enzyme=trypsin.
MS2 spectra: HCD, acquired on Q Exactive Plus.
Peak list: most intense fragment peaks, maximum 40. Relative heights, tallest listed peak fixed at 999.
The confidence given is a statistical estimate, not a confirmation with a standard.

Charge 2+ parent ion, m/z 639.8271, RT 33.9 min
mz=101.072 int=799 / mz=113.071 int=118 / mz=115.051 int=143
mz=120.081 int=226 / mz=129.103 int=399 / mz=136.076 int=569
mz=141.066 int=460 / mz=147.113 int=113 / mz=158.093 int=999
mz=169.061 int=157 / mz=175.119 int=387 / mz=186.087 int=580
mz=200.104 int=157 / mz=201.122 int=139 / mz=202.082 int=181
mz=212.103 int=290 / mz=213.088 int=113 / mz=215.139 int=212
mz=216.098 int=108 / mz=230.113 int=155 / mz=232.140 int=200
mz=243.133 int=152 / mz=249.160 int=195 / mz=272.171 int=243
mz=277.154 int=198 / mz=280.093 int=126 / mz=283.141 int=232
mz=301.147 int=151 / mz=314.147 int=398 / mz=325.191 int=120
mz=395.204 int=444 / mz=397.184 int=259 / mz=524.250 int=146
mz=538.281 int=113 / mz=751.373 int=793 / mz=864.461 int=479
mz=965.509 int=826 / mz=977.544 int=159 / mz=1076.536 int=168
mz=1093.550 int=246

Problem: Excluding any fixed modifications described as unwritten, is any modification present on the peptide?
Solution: Negative.

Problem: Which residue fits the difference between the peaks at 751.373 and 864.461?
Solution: For a gap of 113.088, the match is leucine or isoleucine (L/I), with residue mass 113.084.

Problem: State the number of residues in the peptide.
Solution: 11 residues in total.

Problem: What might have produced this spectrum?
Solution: NAQTLLNEYGR [very high, 99%]

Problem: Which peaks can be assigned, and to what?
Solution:
| m/z | ion |
|---|---|
| 101.072 | immonium Q |
| 136.076 | immonium Y |
| 158.093 | a2 |
| 169.061 | b2-NH3 |
| 175.119 | y1 |
| 186.087 | b2 |
| 200.104 | int(AQ) |
| 212.103 | int(QT-H2O) |
| 215.139 | int(TL) |
| 230.113 | int(QT) |
| 232.140 | y2 |
| 283.141 | int(AQT-H2O) |
| 301.147 | int(AQT) |
| 314.147 | b3 |
| 395.204 | y3 |
| 397.184 | b4-H2O |
| 524.250 | y4 |
| 538.281 | y9-H2O^2+ |
| 751.373 | y6 |
| 864.461 | y7 |
| 965.509 | y8 |
| 1076.536 | y9-NH3 |

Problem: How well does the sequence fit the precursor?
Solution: From the calculated m/z, 639.8255, an error of +2.5 ppm follows.

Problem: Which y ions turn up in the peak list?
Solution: y1, y2, y3, y4, y6, y7 and y8.